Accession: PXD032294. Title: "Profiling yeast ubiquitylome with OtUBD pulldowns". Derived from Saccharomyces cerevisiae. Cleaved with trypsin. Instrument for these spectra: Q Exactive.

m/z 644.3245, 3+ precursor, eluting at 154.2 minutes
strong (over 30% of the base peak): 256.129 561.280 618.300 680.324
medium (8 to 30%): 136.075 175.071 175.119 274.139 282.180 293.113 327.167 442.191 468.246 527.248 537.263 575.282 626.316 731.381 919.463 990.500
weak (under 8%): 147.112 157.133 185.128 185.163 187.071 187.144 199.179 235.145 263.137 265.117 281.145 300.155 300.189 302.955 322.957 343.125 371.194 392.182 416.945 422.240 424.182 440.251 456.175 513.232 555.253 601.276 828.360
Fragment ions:
136.08	Y immonium
157.13	IA-CO internal
175.07	b2+
175.12	y1+
185.13	IA internal
235.15	VY-CO internal
256.13	b3-H2O+
263.14	VY internal
265.12	YE-CO internal
274.14	b3+
281.15	y5++
293.11	YE internal
392.18	VYE internal
456.18	YEY internal
561.28	y5+
601.28	y6-NH3+
618.30	y6+
731.38	y7+
919.46	y9+
990.50	y10+
Hits:
- SSVYEYVIASTLGPSAMR (prob. 90%)
Modified residues: none; Explained intensity: 62%; Bonds covered: 8 of 17; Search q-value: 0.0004; Protein: DNA-directed RNA polymerase III subunit RPC3 (RPC82, P32349); Residues: 489-506; Protein's organism: Saccharomyces cerevisiae; Order not fixed by the main ion series: Y4-I8, S10-T11, P14-M17